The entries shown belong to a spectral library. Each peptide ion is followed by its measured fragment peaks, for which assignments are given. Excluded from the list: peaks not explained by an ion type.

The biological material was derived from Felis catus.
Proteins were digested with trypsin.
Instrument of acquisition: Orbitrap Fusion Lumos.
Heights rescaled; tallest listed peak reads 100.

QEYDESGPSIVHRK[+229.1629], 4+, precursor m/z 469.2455
101.071;8 a1,
102.055;14 immonium E,
110.071;40 immonium H,
136.075;37 immonium Y,
230.170;81 tag ion,
240.098;11 b2-18,
326.706;13 y3-17^2,
355.896;25 y7^3,
376.276;95 y1,
384.756;25 y4^2,
441.298;30 y5^2,
484.814;100 y6^2,
518.188;28 b4-18,
524.336;11 y7-18^2,
533.340;78 y7^2,
536.199;15 b4,
561.851;48 y8^2,
605.366;26 y9^2,
652.407;8 y3-17,
727.401;8 y11^2
Reliability: 0.99

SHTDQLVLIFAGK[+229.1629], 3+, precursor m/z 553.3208
101.071;9 immonium Q,
110.071;11 immonium H,
120.081;49 immonium F,
213.159;5 LV internal,
225.098;8 b2,
230.170;33 tag ion,
244.093;7 DQ internal,
345.138;4 TDQ internal,
376.276;28 y1,
391.196;7 b7^2,
433.297;100 y2,
504.335;77 y3,
569.230;19 b5,
651.403;76 y4,
654.319;7 a6,
664.307;11 b6-18,
682.316;52 b6,
763.376;11 b7-18,
764.492;10 y5,
781.384;72 b7,
876.455;12 b8-18,
894.467;49 b8,
1007.545;8 b9
Reliability: 0.99

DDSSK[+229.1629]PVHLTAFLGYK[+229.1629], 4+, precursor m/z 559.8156
110.071;14 immonium H,
120.080;18 immonium F,
136.075;28 immonium Y,
173.092;4 TA internal,
230.170;26 tag ion,
251.150;3 HL internal,
270.174;3 y2^2,
376.275;100 y1,
539.339;28 y2,
542.350;5 SK[+229.1629]P internal,
548.285;23 b8^2,
596.360;66 y3,
604.827;22 b9^2,
646.345;31 b10-18^2,
655.351;18 b10^2,
681.865;38 b11-18^2,
690.869;41 b11^2,
709.444;7 y4,
755.401;4 b12-18^2,
762.384;9 b5,
764.404;20 b12^2,
930.509;4 a7,
958.503;13 b7,
1095.563;4 b8
Reliability: 0.99

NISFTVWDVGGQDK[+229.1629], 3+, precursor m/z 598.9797
101.070;7 immonium Q,
115.050;9 GG internal,
120.080;16 immonium F,
159.091;18 immonium W,
173.128;5 IS-28 internal,
183.112;15 IS-18 internal,
186.087;4 GQ internal,
200.139;67 a2,
201.123;8 IS internal,
207.112;12 SF-28 internal,
228.134;32 b2,
230.170;40 tag ion,
235.107;8 SF internal,
246.155;6 y2^2,
274.119;5 WD-28 internal,
297.155;17 b3-18,
301.179;14 y3-18^2,
301.671;4 y3-17^2,
302.113;18 WD internal,
315.166;10 b3,
318.144;22 SFT-18 internal,
330.181;14 y4-17^2,
336.155;13 SFT internal,
376.275;89 y1,
401.183;7 VWD internal,
435.224;4 SFTV internal,
491.302;78 y2,
502.230;4 TVWD internal,
545.272;8 b5-18,
602.334;12 y3-17,
619.360;21 y3,
644.339;10 b6-18,
662.348;5 b6,
676.382;35 y4,
716.377;12 y5-17,
733.404;100 y5,
832.472;21 y6,
947.500;20 y7,
1133.579;14 y8
Reliability: 0.99